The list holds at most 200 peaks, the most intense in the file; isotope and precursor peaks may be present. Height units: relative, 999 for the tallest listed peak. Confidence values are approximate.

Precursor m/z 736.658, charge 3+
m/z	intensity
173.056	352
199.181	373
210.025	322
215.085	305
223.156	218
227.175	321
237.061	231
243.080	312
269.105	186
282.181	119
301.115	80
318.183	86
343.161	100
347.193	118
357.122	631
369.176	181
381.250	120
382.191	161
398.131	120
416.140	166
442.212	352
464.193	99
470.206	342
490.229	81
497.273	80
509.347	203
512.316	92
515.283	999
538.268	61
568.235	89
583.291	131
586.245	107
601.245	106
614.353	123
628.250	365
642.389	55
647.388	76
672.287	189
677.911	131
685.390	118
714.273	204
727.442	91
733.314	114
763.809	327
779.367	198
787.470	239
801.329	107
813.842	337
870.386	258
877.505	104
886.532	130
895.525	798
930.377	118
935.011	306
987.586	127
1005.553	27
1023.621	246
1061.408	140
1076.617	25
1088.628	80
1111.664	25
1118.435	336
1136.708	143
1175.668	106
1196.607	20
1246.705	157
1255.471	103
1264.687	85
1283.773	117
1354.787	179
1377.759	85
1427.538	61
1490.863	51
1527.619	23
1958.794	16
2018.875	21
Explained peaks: a2 (215.09), b2 (243.08), b3 (357.12), a4 (442.21), y3 (464.19), b4 (470.21), b5 (583.29), y4 (601.25), y10 2+ (628.25), y5 (672.29), y12 2+ (714.27), y13 2+ (763.81), y6 (801.33), y7 (930.38), y8 (1061.41), y9 (1118.44), y12 (1427.54)
Proposed peptide: C[+39.9949]VNIIVVGDHGMEEAHC[+57.0215]ER
Confidence: medium, 75%
Close rivals: none in contention
Neutral mass: 2206.952 Da

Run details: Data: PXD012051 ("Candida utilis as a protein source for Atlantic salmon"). Biological source: Salmo salar. Conditions of this sample: material: blood plasma. Digestion protease: trypsin. Acquisition was done on Q Exactive.